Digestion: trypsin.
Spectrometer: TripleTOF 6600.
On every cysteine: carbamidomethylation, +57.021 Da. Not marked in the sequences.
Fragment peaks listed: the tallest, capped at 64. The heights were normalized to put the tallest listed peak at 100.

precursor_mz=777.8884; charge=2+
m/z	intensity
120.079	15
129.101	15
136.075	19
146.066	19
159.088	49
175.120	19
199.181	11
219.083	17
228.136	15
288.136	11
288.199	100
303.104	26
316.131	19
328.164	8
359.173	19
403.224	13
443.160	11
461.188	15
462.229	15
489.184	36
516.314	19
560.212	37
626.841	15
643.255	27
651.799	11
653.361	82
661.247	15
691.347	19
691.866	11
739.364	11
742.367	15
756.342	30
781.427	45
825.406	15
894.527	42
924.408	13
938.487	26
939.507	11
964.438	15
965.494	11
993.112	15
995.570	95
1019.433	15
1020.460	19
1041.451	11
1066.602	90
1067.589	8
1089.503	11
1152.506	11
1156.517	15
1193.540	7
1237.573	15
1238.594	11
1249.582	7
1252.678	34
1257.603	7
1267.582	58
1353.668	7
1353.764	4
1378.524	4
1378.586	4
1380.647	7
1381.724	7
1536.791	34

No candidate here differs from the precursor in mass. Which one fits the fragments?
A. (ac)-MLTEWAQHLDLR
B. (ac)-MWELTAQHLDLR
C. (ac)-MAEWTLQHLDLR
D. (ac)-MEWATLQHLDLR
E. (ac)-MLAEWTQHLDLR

Choice D, (ac)-MEWATLQHLDLR.

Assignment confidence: confident, 99%
Fragment annotation:
288.20 → y2
995.57 → y8
1066.60 → y9
653.36 → y5
1267.58 → b10
781.43 → y6
894.53 → y7
560.21 → b4
489.18 → b3
1252.68 → y10
756.34 → b6-H2O
643.26 → b5-H2O
303.10 → b2
146.07 → a1
175.12 → y1
316.13 → int EW
359.17 → int WAT
516.31 → y4
461.19 → a3
626.84 → y10^2+
403.22 → y3
288.14 → int EW-CO
1249.58 → b10-H2O
1380.65 → b11
1381.72 → y11